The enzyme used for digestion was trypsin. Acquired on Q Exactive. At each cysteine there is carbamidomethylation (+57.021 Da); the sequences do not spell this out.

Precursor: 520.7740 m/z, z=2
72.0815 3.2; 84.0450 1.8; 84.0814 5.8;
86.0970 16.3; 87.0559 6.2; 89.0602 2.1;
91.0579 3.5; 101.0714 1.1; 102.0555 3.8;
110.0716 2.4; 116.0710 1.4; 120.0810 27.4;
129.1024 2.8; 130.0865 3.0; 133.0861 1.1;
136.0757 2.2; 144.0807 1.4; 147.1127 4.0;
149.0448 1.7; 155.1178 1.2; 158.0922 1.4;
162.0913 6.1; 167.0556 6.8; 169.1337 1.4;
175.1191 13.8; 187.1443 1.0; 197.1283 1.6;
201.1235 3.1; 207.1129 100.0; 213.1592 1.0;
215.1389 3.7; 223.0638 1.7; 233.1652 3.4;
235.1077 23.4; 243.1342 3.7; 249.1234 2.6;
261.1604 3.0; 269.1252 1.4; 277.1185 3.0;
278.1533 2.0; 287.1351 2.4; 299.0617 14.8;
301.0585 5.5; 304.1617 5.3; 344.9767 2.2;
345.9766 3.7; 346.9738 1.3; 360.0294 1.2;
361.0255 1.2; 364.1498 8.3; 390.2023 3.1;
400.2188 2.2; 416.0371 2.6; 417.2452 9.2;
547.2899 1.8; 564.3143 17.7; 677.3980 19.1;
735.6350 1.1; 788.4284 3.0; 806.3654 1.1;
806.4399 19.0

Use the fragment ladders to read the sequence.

The 2+ precursor ion, m/z 520.7740, has neutral mass 1039.533 Da.

Take water plus a proton (19.018) as the start and read the y series from the C-terminus:
y1 175.1191: +156.1013 = R
y2 304.1617: +129.0426 = E
y3 417.2452: +113.0835 = L/I
y4 564.3143: +147.0691 = F
y5 677.3980: +113.0837 = L/I
y6 806.4399: +129.0419 = E
What remains between the final y ion and the whole peptide (MH+)? 234.10 = a gap that could be A + Y, or F + S, or H + P

b ladder, starting at 1.007 for a proton, read from the N-terminus:
b2 235.1077: +234.1004 = a gap that could be A + Y, or F + S, or H + P
b3 364.1498: +129.0421 = E

Combined: [234.1004 Da]ELFLER. These steps give only the mass of each gap. Each L may be isoleucine.

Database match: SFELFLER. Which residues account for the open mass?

234.1004: SF, 234.100 by calculation
The peptide's calculated mass is 1039.534 Da.

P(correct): 99%
Peak labels:
  84.0450 Imm-E-H2O
  86.0970 Imm-L/I
  102.0555 Imm-E
  120.0810 Imm-F
  158.0922 y1-NH3
  175.1191 y1
  207.1129 a2
  215.1389 internal EL-CO
  233.1652 internal LF-CO
  235.1077 b2
  243.1342 internal EL
  249.1234 internal FE-CO
  261.1604 internal LF
  277.1185 internal FE
  287.1351 y2-NH3
  304.1617 y2
  364.1498 b3
  390.2023 internal FEL
  400.2188 y3-NH3
  417.2452 y3
  547.2899 y4-NH3
  564.3143 y4
  677.3980 y5
  788.4284 y6-H2O
  806.4399 y6